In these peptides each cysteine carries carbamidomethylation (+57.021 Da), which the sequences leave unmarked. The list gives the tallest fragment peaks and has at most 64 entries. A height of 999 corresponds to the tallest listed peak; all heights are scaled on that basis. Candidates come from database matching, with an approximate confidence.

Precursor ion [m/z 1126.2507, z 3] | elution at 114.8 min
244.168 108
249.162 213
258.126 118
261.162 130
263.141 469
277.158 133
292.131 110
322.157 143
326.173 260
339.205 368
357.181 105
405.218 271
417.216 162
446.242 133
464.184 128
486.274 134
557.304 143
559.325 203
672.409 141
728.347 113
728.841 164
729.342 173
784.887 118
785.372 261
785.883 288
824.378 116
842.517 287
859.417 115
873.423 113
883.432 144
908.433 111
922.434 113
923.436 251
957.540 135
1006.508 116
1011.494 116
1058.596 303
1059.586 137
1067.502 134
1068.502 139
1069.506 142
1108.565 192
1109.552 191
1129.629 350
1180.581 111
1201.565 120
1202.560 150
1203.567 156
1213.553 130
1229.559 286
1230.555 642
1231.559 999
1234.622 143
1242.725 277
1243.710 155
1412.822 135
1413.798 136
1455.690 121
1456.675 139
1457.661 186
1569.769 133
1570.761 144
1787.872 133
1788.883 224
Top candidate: LYQVEYAMEAISHAGTSLGILATDGILLAAER
Chance of being right: 0.90
Other possibilities: none
Formula: C150H242N38O48S
Share of listed intensity explained: 24%
Protein match: Proteasome subunit alpha type (A0A8R2M533)
Taxon: Bombyx mori
Fragment assignments:
y11: 1129.629
y10: 1058.596
y8: 842.517
y12: 1242.725
b3: 405.218
a2: 249.162
y5: 559.325
y6: 672.409
y14: 1412.822
y9: 957.540
b4-H2O: 486.274
b2: 277.158
y4: 446.242
b19(2+): 1011.494
internal-QVE: 357.181

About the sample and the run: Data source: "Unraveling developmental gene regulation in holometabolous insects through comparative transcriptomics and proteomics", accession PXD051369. The origin of the sample is Bombyx mori. Recorded for this sample: material: whole animal; time: egg, freshly laid (white); stage: egg. Proteins were proteolysed with trypsin. Instrument: Orbitrap Exploris 480, HCD.